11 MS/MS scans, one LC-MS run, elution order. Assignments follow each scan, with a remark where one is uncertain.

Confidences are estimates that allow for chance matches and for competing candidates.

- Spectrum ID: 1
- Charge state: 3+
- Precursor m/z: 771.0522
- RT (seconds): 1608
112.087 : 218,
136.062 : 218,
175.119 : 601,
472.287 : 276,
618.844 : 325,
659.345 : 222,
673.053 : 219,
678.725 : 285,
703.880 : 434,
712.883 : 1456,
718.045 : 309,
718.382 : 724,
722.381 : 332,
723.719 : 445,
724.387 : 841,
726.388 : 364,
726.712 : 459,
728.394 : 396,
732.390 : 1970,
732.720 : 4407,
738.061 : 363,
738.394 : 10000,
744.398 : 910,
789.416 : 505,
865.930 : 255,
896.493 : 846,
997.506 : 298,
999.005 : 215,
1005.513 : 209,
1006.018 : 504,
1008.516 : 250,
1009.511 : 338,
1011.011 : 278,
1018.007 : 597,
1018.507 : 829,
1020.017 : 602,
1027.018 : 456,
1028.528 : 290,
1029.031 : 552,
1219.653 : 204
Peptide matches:
1. [TMTpro]-S[Phospho]GSRDSTPSRPAQQPLSR (prob. 50%)
2. [TMTpro]-SGS[Phospho]RDSTPSRPAQQPLSR (prob. 30%)
These differ only in where the modification sits.
Species: Homo sapiens
Annotation under the best match:
ion	m/z
y1	175.119
y4	472.287
y8	896.493
y11 2+	618.844
y13 2+	712.883
y11-NH3	1219.653
y13-H2O 2+	703.880
b5-H3PO4	789.416
b10-H3PO4 2+	659.345
precursor-H3PO4 3+	738.394
imm. R-NH3	112.087

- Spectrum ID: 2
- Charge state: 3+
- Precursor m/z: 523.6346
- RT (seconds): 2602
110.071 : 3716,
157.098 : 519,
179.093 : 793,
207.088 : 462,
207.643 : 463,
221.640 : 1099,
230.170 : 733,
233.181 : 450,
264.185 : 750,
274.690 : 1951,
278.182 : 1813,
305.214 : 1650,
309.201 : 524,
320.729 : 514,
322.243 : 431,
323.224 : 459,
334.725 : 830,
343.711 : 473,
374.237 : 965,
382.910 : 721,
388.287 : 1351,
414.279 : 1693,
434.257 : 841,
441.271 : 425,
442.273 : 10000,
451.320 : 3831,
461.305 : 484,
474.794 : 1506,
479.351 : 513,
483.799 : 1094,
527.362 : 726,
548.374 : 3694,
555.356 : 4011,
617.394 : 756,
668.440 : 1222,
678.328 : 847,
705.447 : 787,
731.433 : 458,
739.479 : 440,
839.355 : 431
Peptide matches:
1. [TMTpro]-HLLANS[Phospho]PK[TMTpro] selected as M+1 (prob. 99%)
Backbone bonds with an ion: 6 of 7 | Species: Homo sapiens | Order not shown by the fragments: N5-S6
Annotation:
ion	m/z
y1	451.320
y2	548.374
y2 2+	274.690
b1	442.273
b1 2+	221.640
b2	555.356
b2 2+	278.182
b3	668.440
b3 2+	334.725
b4	739.479
y3-H3PO4	617.394
y3-H3PO4 2+	309.201
y4-H3PO4	731.433
a1	414.279
a2	527.362
imm. H	110.071
tag ion	305.214

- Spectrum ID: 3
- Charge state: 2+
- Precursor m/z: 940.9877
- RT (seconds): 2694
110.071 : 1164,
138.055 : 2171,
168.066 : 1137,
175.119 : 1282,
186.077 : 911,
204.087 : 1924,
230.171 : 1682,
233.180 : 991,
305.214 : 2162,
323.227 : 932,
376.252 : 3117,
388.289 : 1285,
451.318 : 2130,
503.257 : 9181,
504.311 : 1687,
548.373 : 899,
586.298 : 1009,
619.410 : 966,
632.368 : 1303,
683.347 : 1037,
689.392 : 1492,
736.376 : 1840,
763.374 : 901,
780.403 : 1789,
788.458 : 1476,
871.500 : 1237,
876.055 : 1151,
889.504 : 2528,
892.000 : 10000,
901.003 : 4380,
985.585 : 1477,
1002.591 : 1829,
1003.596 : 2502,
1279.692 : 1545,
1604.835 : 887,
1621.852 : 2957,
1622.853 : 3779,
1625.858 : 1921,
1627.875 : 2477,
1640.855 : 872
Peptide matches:
1. [TMTpro]-AQGAGVTLPPT[Phospho]PSGSR selected as M+1 (prob. 98%)
Backbone bonds with an ion: 9 of 15 | Species: Homo sapiens | Order not shown by the fragments: G3-A4, P9-T11, P12-S15
Annotation:
ion	m/z
y1	175.119
y5	503.257
b1	376.252
b2	504.311
b4	632.368
b5	689.392
b6	788.458
b7	889.504
b8	1002.591
y6-H3PO4	586.298
y7-H3PO4	683.347
y8-H3PO4	780.403
b7-H2O	871.500
tag ion	305.214
b8 13C	1003.596

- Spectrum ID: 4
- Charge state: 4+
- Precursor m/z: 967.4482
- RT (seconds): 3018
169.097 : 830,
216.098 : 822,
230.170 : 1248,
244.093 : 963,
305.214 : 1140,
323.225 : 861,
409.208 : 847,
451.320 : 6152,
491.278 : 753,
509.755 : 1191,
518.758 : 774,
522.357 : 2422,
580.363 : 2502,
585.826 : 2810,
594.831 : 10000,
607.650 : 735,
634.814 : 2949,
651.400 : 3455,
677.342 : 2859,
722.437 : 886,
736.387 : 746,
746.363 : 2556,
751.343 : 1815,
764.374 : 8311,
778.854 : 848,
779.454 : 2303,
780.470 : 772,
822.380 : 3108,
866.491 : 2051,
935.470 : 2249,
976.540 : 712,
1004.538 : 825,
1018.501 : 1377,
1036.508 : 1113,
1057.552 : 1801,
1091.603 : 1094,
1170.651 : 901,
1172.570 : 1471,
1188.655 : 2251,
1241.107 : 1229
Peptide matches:
1. [TMTpro]-ESDDALTVNEETSEENNQMEESDVSQAEK[TMTpro] selected as M+1 (prob. 80%)
Annotation:
ion	m/z
y1	451.320
y2	580.363
y3	651.400
y4	779.454
y5	866.491
b4	751.343
b5	822.380
b6	935.470
b7	1036.508
b7-H2O	1018.501
tag ion	305.214

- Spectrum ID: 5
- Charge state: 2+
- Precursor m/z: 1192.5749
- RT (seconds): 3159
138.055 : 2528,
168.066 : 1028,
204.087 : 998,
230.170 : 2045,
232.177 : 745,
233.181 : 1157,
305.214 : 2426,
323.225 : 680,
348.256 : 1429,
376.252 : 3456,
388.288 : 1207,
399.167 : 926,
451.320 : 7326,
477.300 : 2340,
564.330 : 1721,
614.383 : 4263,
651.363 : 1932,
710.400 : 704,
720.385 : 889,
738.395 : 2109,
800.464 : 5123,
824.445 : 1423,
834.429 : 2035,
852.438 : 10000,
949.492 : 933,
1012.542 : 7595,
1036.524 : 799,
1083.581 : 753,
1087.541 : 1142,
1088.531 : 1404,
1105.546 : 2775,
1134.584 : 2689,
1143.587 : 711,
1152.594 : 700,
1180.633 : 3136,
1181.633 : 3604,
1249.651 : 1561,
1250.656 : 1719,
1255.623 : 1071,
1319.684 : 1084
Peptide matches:
1. [TMTpro]-ATSSSNPSS[Phospho]PAPDWYK[TMTpro] selected as M+1 (prob. 99%)
Backbone bonds with an ion: 14 of 15 | Species: Homo sapiens | Order not shown by the fragments: P12-D13
Annotation:
ion	m/z
y1	451.320
y2	614.383
y3	800.464
y5	1012.542
y6	1083.581
y7	1180.633
b1	376.252
b2	477.300
b3	564.330
b4	651.363
b5	738.395
b6	852.438
b7	949.492
b8	1036.524
y8-H3PO4	1249.651
b5-H2O	720.385
b6-H2O	834.429
b9-H3PO4	1105.546
a1	348.256
a5	710.400
a6	824.445
internal-PDW	399.167
tag ion	305.214
y7 13C	1181.633
y8-H3PO4 13C	1250.656

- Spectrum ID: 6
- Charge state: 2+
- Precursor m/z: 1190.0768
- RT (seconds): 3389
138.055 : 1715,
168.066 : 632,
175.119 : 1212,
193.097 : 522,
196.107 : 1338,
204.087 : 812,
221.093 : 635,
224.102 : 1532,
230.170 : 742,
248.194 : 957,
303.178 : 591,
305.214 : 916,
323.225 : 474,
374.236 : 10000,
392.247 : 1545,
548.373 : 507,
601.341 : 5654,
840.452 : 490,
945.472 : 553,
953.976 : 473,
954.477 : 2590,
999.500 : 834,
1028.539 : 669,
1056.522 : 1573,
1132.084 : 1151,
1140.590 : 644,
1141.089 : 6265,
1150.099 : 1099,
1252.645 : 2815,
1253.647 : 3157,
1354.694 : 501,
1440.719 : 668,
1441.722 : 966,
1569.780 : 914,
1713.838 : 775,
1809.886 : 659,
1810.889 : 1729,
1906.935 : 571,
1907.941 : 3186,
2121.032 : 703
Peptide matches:
1. [TMTpro]-S[Phospho]PPGSGASTPVGPWDQAVQR selected as M+1 (prob. 90%)
Backbone bonds with an ion: 9 of 19 | Species: Homo sapiens | Order not shown by the fragments: P3-A7, S8-T9, P10-V11, P13-D15, Q16-V18
Annotation:
ion	m/z
y1	175.119
y2	303.178
y5	601.341
y8	999.500
y9	1056.522
y11	1252.645
y13	1440.719
y18	1809.886
y19	1906.935
y19 2+	953.976
b7-H3PO4	840.452
b9-H3PO4	1028.539
precursor-H3PO4 2+	1140.590
tag ion	305.214
y19 2+ 13C	954.477
precursor-H3PO4 2+ 13C	1141.089
y11 13C	1253.647
y13 13C	1441.722
y18 13C	1810.889
y19 13C	1907.941

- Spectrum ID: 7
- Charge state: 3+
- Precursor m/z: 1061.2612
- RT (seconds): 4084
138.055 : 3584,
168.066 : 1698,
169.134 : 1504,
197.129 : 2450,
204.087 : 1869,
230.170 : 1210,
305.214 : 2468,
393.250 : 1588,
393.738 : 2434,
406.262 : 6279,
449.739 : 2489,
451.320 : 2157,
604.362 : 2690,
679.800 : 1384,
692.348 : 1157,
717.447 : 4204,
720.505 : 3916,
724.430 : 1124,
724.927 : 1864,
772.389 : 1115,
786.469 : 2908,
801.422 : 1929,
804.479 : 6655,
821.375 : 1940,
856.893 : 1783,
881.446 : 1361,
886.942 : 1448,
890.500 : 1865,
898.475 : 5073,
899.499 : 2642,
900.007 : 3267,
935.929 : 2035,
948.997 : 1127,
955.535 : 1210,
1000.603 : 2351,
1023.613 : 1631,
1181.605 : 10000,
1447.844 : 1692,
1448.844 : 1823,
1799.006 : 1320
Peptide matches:
1. [TMTpro]-TPTISPVITAPPSS[Phospho]PVLDTSDIRK[TMTpro] selected as M+1 (prob. 75%)
2. [TMTpro]-TPTISPVITAPPS[Phospho]SPVLDTSDIRK[TMTpro] selected as M+1 (prob. 10%)
These differ only in where the modification sits.
Species: Homo sapiens
Annotation under the best match:
ion	m/z
y1	451.320
y3	720.505
y6	1023.613
y10	1447.844
y10 2+	724.430
b1	406.262
b3	604.362
b4	717.447
b5	804.479
b7	1000.603
y14-H3PO4 2+	899.499
b5-H2O	786.469
tag ion	305.214
y10 2+ 13C	724.927
y14-H3PO4 2+ 13C	900.007
y10 13C	1448.844

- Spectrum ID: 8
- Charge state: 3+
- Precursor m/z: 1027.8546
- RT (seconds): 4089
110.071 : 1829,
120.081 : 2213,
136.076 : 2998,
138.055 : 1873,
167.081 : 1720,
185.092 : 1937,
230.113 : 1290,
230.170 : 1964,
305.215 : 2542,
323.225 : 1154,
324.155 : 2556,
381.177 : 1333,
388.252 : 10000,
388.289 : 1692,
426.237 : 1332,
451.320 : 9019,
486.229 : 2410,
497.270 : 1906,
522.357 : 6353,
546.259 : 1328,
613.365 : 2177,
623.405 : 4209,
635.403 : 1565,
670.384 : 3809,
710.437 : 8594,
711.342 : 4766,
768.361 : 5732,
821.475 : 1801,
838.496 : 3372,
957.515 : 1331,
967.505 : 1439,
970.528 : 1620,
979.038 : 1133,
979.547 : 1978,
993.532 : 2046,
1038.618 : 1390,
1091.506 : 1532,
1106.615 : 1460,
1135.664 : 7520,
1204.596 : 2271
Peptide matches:
1. [TMTpro]-T[Phospho]PQGPPEIYSDTQFPSLQSTAK[TMTpro] selected as M+1 (prob. 98%)
Backbone bonds with an ion: 12 of 21 | Species: Homo sapiens | Order not shown by the fragments: P2-Q3, P5-E7, Y9-F14, S16-L17
Annotation:
ion	m/z
y1	451.320
y2	522.357
y3	623.405
y4	710.437
y5	838.496
y7	1038.618
y8	1135.664
b1	486.229
b3	711.342
b4	768.361
b7	1091.506
b8	1204.596
y5-NH3	821.475
b3-H3PO4	613.365
b4-H3PO4	670.384
b7-H3PO4	993.532
b8-H3PO4	1106.615
internal-PS-H2O	167.081
internal-PS	185.092
internal-TQ	230.113
internal-PPE	324.155
internal-GPPE	381.177
internal-PSLQ	426.237
imm. F	120.081
imm. Y	136.076
tag ion	305.215

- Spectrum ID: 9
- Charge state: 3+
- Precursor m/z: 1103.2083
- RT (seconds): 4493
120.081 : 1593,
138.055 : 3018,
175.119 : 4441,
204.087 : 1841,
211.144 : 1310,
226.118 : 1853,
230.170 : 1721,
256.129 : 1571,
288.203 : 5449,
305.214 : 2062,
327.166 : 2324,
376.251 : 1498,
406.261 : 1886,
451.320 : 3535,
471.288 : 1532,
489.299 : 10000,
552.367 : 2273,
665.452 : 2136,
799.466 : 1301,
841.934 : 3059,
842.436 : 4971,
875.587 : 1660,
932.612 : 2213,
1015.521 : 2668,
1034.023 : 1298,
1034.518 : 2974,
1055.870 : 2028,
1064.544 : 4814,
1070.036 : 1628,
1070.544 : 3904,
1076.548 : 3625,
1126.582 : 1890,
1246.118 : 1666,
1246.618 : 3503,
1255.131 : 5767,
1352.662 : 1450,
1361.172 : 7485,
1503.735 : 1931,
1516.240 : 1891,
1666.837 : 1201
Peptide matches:
1. [TMTpro]-TT[Phospho]PDQELAPASEPVWERPWSVEEIR selected as M+1 (prob. 85%)
Backbone bonds with an ion: 6 of 24 | Species: Homo sapiens | Order not shown by the fragments: T2-A8, P9-E12, P13-R17, P18-E23
Annotation:
ion	m/z
y1	175.119
y2	288.203
y8	1015.521
y13 2+	841.934
y17 2+	1034.023
b1	406.261
y21-NH3 2+	1246.118
b2-H3PO4	489.299
internal-PAS	256.129
internal-APAS	327.166
tag ion	305.214
y13 2+ 13C	842.436
y17 2+ 13C	1034.518
y21-NH3 2+ 13C	1246.618

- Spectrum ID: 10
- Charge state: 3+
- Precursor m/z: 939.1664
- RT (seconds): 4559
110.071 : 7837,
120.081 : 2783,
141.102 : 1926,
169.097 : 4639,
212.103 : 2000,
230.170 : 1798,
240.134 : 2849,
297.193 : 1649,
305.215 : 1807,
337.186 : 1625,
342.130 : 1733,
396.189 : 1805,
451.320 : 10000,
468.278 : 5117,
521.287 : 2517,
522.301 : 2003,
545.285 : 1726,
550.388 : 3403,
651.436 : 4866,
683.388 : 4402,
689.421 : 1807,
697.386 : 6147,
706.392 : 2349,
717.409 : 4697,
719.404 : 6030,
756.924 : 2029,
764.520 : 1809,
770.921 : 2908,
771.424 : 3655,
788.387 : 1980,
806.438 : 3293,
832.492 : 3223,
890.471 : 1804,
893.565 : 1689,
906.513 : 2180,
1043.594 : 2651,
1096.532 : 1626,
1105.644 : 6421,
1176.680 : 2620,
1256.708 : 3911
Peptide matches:
1. [TMTpro]-WRVS[Phospho]LDVNHFAPDELTVK[TMTpro] selected as M+1 (prob. 99%)
Backbone bonds with an ion: 7 of 17 | Species: Homo sapiens | Order not shown by the fragments: W1-F10, P12-D13
Annotation:
ion	m/z
y1	451.320
y2	550.388
y3	651.436
y4	764.520
y5	893.565
y7	1105.644
y8	1176.680
b6-H3PO4	1043.594
b6-H3PO4 2+	522.301
b8-H3PO4	1256.708
b9-H3PO4 2+	697.386
b10-H3PO4 2+	770.921
b11-H3PO4 2+	806.438
internal-AP-CO	141.102
internal-AP	169.097
internal-PDE	342.130
imm. H	110.071
imm. F	120.081
tag ion	305.215
b10-H3PO4 2+ 13C	771.424

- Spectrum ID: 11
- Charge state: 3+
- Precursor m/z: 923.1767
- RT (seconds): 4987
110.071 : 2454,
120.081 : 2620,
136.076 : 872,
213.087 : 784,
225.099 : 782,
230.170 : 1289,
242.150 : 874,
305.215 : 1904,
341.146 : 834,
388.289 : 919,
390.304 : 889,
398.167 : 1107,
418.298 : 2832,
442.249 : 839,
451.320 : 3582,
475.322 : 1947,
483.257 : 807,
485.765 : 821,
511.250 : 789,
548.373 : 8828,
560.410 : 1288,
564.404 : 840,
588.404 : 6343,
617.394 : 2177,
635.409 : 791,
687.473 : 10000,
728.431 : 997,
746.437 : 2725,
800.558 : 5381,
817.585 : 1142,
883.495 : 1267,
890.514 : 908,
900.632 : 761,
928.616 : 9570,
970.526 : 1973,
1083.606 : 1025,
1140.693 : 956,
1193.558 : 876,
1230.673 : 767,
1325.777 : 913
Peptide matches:
1. [TMTpro]-LGLVLQPDAGGLFLSHES[Phospho]PK[TMTpro] selected as M+1 (prob. 98%)
Backbone bonds with an ion: 10 of 19 | Species: Homo sapiens | Order not shown by the fragments: P7-D8, A9-G11, L12-S18
Annotation:
ion	m/z
y1	451.320
y2	548.373
b1	418.298
b2	475.322
b3	588.404
b4	687.473
b5	800.558
b6	928.616
b8	1140.693
b11	1325.777
y3-H3PO4	617.394
y4-H3PO4	746.437
y5-H3PO4	883.495
y5-H3PO4 2+	442.249
y6-H3PO4	970.526
y6-H3PO4 2+	485.765
y7-H3PO4	1083.606
y8-H3PO4	1230.673
a1	390.304
a3	560.410
internal-PD	213.087
internal-SH	225.099
internal-LQ	242.150
internal-QPD	341.146
internal-PDAGG	398.167
internal-PDAGGL	511.250
imm. H	110.071
imm. F	120.081
tag ion	305.215

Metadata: The sample derives from Homo sapiens. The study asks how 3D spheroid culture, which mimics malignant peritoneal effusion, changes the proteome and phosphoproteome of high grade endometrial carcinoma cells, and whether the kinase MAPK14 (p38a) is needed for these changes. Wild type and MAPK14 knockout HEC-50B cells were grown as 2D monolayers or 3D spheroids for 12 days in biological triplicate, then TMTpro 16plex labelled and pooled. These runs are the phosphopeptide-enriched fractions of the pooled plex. Sample conditions: strain: HEC-50B; material: cells; time: 12 days culture; extract: phosphopeptides (Fe-NTA enrichment); mixed conditions: wild type and MAPK14 knockout, 2D monolayer and 3D spheroid; fraction: 2. Digestion of the proteins employed trypsin. The peptide ions were fragmented by HCD; the mass spectrometer was Orbitrap Exploris 480.